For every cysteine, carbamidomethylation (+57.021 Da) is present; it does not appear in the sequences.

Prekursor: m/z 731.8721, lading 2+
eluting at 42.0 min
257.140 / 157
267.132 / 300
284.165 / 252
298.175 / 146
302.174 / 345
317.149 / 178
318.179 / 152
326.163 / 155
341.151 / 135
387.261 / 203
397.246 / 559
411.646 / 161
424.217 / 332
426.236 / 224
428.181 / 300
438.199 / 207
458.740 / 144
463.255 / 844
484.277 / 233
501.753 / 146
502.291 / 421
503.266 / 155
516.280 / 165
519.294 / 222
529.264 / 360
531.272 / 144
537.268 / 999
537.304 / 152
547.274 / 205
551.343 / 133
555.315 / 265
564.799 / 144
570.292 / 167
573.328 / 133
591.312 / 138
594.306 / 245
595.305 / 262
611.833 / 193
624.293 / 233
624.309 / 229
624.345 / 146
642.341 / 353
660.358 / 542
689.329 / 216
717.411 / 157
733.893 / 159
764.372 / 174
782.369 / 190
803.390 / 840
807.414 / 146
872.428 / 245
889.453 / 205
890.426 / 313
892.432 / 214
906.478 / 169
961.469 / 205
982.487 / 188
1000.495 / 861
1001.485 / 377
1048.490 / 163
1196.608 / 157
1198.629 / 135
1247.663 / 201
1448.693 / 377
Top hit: SLTISASPDQPVTF (very high, 99%)
Formula: C65H103N15O23 | Calculated mass: 1461.7351 Da | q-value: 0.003 | Species: Brucella abortus | Observed mass: 1461.730 Da | Peptide ends: one end was not made by the enzyme | Order not fixed by the main ion series: S1-T3, P8-D9, P11-V12, T13-F14
Peak assignments:
267.132 → y2
284.165 → b3-H2O
298.175 → int. PVT
302.174 → b3
397.246 → b4-H2O
426.236 → int. QPVT
438.199 → int. PDQP
463.255 → y4
484.277 → b5-H2O
502.291 → b5
537.268 → int. PDQPV
555.315 → b6-H2O
573.328 → b6
591.312 → y5
642.341 → b7-H2O
660.358 → b7
803.390 → y7
872.428 → b9
890.426 → y8
961.469 → y9
982.487 → b10-H2O
1000.495 → b10
1048.490 → y10
1196.608 → b12

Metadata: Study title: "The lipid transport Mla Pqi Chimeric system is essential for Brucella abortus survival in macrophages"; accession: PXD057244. The sample was taken from Brucella abortus. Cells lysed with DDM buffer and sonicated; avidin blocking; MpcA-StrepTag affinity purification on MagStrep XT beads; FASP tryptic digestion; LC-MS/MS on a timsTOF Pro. Experimental condition: material: cell lysate; extract: Strep-tag affinity pull-down of MpcA (MagStrep XT beads). Digest: trypsin. Source instrument: timsTOF Pro.